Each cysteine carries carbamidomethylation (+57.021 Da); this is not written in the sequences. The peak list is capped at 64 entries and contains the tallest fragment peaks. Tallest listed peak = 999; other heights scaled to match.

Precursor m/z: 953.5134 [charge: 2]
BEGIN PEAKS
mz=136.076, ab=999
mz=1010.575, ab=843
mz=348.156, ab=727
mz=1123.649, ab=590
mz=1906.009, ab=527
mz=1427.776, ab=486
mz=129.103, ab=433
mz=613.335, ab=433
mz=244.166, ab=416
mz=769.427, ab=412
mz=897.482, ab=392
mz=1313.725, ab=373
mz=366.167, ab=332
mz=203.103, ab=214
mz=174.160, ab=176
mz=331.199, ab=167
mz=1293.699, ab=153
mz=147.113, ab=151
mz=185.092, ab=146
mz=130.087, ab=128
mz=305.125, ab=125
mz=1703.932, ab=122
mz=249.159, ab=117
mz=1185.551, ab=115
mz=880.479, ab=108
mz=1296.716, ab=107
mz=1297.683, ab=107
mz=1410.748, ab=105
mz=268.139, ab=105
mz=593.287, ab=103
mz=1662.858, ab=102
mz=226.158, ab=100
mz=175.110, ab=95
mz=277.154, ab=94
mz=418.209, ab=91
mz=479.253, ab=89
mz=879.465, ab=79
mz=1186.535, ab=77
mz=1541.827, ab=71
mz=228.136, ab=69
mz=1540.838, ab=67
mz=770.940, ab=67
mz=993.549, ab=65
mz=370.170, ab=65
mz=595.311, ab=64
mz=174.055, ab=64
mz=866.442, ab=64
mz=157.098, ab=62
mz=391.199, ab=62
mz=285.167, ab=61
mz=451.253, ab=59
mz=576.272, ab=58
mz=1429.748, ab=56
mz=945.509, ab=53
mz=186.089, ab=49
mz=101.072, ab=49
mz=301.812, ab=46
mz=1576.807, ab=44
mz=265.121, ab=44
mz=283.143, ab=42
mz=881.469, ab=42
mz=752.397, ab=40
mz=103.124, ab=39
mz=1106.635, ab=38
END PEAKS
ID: TTYLLFLHDPSMVLQK
Assignment confidence: fairly confident, 90%
Protein's organism: Rattus norvegicus; Stretches of unproven order: L5-Q15
What each peak is:
Imm-Q 101.072
y1-H2O 129.103
y1-NH3 130.087
Imm-Y 136.076
y1 147.113
a2 175.110
b2-H2O 185.092
b2 203.103
b3-H2O 348.156
b3 366.167
b4 479.253
y13++ 770.940
y11-NH3 1297.683
y12-NH3 1410.748
y12 1427.776
y13 1540.838
y14 1703.932
precursor 1906.009

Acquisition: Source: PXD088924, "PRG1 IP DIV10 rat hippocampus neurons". The sample material stems from Rattus norvegicus. Experimental condition: material: primary hippocampal neurons, immunoprecipitate; time: 10 days in vitro. Cleaved with trypsin. Instrument | Q Exactive HF-X. Fragment m/z values are singly charged equivalents where a charge could be assigned, and as recorded otherwise.